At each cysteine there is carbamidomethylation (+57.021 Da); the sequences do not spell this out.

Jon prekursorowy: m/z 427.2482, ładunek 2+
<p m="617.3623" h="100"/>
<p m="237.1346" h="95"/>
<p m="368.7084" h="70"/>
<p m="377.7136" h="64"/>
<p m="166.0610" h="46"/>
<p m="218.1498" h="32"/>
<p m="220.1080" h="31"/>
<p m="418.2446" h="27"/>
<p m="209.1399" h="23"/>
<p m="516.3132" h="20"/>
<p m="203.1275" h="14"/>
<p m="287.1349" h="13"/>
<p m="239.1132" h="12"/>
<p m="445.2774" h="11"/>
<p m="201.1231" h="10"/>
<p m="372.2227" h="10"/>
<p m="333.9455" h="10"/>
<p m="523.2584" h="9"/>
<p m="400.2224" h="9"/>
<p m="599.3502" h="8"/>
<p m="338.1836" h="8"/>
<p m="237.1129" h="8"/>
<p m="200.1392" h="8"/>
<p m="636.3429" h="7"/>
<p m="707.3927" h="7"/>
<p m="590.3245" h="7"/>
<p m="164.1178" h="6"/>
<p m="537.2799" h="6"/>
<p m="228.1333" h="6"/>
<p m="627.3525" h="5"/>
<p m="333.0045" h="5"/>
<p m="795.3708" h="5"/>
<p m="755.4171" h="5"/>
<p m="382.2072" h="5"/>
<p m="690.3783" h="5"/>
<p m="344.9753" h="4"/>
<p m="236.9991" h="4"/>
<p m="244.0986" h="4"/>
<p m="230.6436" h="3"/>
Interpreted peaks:
218.1498: y_2 +AK
445.2774: y_5 +GGI
516.3132: y_6 +A
617.3623: y_7 +T
377.7136: y_8++ +H
237.1346: b_2 +VH
338.1836: b_3 +T
523.2584: b_6 +AGG
636.3429: b_7 +I
200.1392: y_2-H2O
201.1231: y_2-NH3
599.3502: y_7-H2O
368.7084: y_8-H2O++
209.1399: a_2
418.2446: parent-H2O++
228.1333: GGI internal
239.1132: HT internal
287.1349: TAGG internal
Putative peptide: VHTAGGIAK - very strong, 99%
Molecular formula: C37H64N12O11; Matched intensity: 73%; Backbone bonds with an ion: 6 of 8; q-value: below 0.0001; Source protein: Bacterio-opsin activator (aq_2056, O67839); Residues: 107-115; Protein's organism: Aquifex aeolicus; Measured neutral mass: 852.482 Da

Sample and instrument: The specimen is from Aquifex aeolicus. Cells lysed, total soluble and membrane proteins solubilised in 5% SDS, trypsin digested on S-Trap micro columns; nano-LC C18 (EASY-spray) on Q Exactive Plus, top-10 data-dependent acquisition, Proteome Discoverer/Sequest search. Sample details: strain: VF5; material: cells; medium: SME mineral medium with thiosulfate under H2/CO2; time: late exponential phase; extract: total protein extract (5% SDS), S-Trap digestion. Proteolysis was carried out with trypsin. Fragmentation was carried out by HCD.